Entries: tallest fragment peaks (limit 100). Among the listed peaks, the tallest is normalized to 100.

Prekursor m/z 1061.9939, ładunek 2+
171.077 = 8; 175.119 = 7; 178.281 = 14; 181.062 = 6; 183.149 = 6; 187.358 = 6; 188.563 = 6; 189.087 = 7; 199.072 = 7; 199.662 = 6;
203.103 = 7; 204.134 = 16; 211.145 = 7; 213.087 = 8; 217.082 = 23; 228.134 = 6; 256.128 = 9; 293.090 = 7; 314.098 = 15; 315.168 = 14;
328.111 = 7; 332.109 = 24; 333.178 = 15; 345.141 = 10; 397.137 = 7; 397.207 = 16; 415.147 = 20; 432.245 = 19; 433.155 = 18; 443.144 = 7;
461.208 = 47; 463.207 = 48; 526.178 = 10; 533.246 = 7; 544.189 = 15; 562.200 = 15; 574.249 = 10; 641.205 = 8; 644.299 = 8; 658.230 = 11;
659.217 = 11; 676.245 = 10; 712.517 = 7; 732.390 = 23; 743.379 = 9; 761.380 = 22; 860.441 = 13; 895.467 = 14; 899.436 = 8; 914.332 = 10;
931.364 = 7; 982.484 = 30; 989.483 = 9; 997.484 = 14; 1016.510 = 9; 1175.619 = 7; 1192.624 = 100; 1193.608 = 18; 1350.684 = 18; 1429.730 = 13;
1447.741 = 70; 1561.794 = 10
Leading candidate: TDDTENPGTPLSYSNIVDGK
Confidence in the match: secure, 98%
Not ruled out: -
PTMs: none | Formula: C89H139N23O37 | Calculated mass: 2121.9702 Da | Precursor mass error: +1.4 ppm | Matched intensity: 56% | Backbone bonds with an ion: 10 of 19 | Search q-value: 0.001 | Measured neutral mass: 2121.973 Da | Stretches of unproven order: T1-D2, G8-T9, P10-L11, S12-Y13, S14-D18, G19-K20
Peaks accounted for:
- int(PL-28), 183.149
- a2, 189.087
- b2-18, 199.072
- y2, 204.134
- int(PL), 211.145
- b2, 217.082
- int(NI), 228.134
- int(PGT), 256.128
- b3-18, 314.098
- int(SNI), 315.168
- b3, 332.109
- int(TEN), 345.141
- b4-18, 415.147
- b4, 433.155
- b5-18, 544.189
- b5, 562.200
- b6-18, 658.230
- b6-17, 659.217
- b6, 676.245
- y7, 732.390
- b9-17, 914.332
- b9, 931.364
- y9, 982.484
- y11, 1192.624
- y13, 1350.684
- y14-18, 1429.730
- y14, 1447.741
- y15, 1561.794

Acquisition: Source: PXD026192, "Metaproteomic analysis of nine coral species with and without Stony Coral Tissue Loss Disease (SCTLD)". Experimental condition: organism: Pseudodiploria clivosa; material: coral nubbin (tissue with skeleton). Enzyme: trypsin. Recorded on Orbitrap Fusion Lumos.